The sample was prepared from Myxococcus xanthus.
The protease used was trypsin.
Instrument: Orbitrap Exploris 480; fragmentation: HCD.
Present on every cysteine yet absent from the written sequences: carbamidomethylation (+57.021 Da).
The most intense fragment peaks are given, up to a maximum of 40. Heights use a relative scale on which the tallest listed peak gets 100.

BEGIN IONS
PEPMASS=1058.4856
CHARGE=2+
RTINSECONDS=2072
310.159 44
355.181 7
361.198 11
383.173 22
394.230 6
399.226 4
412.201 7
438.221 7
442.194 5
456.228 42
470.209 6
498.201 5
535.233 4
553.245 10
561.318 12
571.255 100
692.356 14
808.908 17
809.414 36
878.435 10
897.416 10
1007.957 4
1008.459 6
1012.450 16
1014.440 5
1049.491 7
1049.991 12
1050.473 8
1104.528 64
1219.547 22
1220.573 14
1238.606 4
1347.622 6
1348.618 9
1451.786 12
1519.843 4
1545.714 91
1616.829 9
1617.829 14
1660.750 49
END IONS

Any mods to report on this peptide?
Yes, record biotinylation on K2.

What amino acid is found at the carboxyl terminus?
Arginine (R).

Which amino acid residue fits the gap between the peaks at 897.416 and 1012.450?
Measured gap 115.034 versus residue mass 115.027: a match to aspartate (D).

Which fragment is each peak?
361.198	y2
561.318	y4
692.356	y5
878.435	y6
1104.528	y8
1219.547	y9
1347.622	y10
1545.714	y12
1660.750	y13
1007.957	y14++
456.228	b2
571.255	b3
897.416	b6
1012.450	b7
438.221	b2-H2O
553.245	b3-H2O
1049.491	parent-H2O++
442.194	int DPTQ
470.209	int K[Biotin]D
1008.459	y14++ isotope
1049.991	parent-H2O++ isotope
1348.618	y10 isotope

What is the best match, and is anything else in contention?
1. TK[Biotin]DPTQDPEWMSLWR [probable, 90%]

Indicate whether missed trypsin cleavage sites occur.
Zero.

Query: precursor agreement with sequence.
The calculated m/z comes out at 1058.4850, for an error of +0.6 ppm.

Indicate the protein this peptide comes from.
succinate dehydrogenase (BHS09_17420, A0AAE6KSW7), residues 572 to 586; it is shared, with other genes numbering 1.

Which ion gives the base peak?
The ion b3 accounts for m/z 571.255: the first 3 residues (TKD), charge 1+.